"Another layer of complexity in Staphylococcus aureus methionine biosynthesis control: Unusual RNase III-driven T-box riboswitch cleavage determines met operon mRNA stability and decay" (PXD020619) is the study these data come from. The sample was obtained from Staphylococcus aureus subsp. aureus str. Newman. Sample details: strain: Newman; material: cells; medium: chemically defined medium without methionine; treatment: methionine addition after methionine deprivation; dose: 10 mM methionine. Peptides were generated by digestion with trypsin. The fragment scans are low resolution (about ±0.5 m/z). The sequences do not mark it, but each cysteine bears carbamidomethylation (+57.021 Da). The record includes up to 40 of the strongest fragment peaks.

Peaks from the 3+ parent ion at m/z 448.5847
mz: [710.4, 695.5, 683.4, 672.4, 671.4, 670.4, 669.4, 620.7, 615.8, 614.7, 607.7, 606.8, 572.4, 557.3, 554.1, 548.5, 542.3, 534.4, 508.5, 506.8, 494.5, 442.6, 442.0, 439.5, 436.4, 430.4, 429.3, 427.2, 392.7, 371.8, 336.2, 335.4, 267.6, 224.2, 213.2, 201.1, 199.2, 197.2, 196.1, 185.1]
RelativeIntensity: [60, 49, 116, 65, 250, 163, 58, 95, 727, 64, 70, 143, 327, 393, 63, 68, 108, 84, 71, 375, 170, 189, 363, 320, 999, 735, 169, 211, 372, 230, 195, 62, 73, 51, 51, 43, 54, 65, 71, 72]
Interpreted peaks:
* 185.1 = y1 +R[+10.0083]
* 534.4 = y4 +K[+8.0142]VN
* 671.4 = y5 +H
* 336.2 = y5++
* 392.7 = y6++ +L
* 506.8 = y8++ +DL
* 557.3 = y9++ +T
* 213.2 = b2-H2O
* 429.3 = b4-H2O
* 542.3 = b5-H2O
* 442.6 = prec-H2O+++
* 672.4 = y5 isotope
Assignment: ETTDLLHK[+8.0142]VNR[+10.0083] (confidence 99%)
PTMs: a heavy SILAC label on K8 and a heavy SILAC label on R11
Chemical formula: C44[13C]12H96N12[15N]6O19
Precursor error: -0.1 ppm
Explained intensity: 30%
Backbone bonds with an ion: 6 of 10
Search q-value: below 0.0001
Protein: UPF0478 protein SAV1739 (SAV1739, Q99TC5)
Observed mass: 1342.732 Da
Residues the ladder does not order: E1-T2, D4-L5, K8-N10